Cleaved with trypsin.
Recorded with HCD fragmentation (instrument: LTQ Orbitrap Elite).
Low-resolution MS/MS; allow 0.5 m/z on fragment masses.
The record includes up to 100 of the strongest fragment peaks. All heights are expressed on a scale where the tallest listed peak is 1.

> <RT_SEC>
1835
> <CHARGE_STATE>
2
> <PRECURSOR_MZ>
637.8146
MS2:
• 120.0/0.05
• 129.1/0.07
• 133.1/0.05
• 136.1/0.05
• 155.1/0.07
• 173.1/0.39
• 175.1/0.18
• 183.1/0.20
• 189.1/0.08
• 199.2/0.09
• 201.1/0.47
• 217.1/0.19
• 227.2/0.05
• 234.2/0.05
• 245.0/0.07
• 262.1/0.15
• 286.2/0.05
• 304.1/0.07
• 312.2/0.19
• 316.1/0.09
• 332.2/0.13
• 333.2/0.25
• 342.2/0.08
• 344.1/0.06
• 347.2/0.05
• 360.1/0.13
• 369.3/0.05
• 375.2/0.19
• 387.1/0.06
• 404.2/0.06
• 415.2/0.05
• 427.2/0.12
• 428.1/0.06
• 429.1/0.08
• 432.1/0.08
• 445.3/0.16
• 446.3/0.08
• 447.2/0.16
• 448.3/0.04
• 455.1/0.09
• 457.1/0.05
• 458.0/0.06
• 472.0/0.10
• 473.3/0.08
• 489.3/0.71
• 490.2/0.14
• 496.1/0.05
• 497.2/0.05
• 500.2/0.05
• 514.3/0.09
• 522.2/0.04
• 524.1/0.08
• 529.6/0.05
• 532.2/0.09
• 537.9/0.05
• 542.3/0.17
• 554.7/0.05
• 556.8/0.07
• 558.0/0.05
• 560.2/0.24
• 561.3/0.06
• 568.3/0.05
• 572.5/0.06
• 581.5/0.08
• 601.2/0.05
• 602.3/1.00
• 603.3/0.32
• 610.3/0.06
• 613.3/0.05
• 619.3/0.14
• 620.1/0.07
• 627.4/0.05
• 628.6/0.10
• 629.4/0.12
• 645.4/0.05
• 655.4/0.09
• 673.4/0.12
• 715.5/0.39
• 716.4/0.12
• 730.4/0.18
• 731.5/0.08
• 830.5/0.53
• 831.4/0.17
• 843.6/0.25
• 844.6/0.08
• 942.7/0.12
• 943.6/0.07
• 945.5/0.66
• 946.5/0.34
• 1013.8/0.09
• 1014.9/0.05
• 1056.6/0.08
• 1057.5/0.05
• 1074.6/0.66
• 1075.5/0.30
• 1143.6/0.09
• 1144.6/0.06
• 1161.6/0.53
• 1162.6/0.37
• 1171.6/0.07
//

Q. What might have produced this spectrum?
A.
1. LSEDDIINAER (99%)

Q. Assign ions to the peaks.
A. 173.1 is a2, 175.1 is y1, 183.1 is b2-H2O, 201.1 is b2, 286.2 is y2-H2O, 304.1 is y2, 312.2 is b3-H2O, 375.2 is y3, 427.2 is b4-H2O, 445.3 is b4, 489.3 is y4, 490.2 is y4 isotope, 537.9 is y9++, 542.3 is b5-H2O, 560.2 is b5, 561.3 is b5 isotope, 602.3 is y5, 603.3 is y5 isotope, 655.4 is b6-H2O, 673.4 is b6, 715.5 is y6, 716.4 is y6 isotope, 830.5 is y7, 831.4 is y7 isotope, 945.5 is y8, 946.5 is y8 isotope, 1074.6 is y9, 1075.5 is y9 isotope, 1143.6 is y10-H2O, 1161.6 is y10, 1162.6 is y10 isotope

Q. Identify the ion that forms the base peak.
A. m/z 602.3 is labelled y5, which refers to the last 5 residues (INAER), charge 1+.